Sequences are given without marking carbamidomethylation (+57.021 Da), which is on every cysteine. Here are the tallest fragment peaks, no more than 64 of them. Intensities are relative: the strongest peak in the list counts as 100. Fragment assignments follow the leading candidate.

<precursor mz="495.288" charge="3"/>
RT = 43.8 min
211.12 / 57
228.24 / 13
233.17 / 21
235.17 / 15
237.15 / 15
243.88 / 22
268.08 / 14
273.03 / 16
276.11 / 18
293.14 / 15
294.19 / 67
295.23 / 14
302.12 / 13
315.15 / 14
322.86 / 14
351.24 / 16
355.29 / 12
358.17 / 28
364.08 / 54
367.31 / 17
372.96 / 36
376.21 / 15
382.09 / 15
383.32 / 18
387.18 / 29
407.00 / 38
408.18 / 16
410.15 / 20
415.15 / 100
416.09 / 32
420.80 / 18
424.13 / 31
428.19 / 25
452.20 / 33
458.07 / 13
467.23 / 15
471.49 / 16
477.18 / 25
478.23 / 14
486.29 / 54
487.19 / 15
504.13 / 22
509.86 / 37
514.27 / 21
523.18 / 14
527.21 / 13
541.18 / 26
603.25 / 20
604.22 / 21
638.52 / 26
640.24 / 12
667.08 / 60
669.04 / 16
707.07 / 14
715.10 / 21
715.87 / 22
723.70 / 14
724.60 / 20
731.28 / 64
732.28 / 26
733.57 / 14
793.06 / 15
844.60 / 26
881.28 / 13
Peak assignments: 376.21 y3 +NDK, 504.13 y4 +Q, 603.25 y5 +V, 302.12 y5²⁺, 731.28 y7 +GA, 428.19 b5, 541.18 b6 +I, 640.24 b7 +V, 410.15 b5-H2O, 732.28 y7 13C
What it could be:
1. LGSAVIVLGAVQNDK, probability 99%
Modified residues: none | Formula: C65H114N18O21 | Intensity explained: 16% | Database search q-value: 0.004 | Protein match: Alanine--tRNA ligase (alaS, O34526) | Location: 799-813 | Measured neutral mass: 1482.842 Da | Residues the ladder does not order: L1-V5, G9-A10, N13-K15

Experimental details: Sample organism: Bacillus subtilis subsp. subtilis NCIB 3610 = ATCC 6051 = DSM 10. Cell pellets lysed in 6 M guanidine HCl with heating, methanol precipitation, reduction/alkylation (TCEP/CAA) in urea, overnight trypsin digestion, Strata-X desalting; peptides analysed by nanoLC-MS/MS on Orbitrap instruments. Sample conditions: strain: NCIB 3610; material: pellicle biofilm cells; time: 28 h. The proteins were cleaved with trypsin. Fragmentation by HCD. MS2 resolution: low (0.5 m/z tolerance).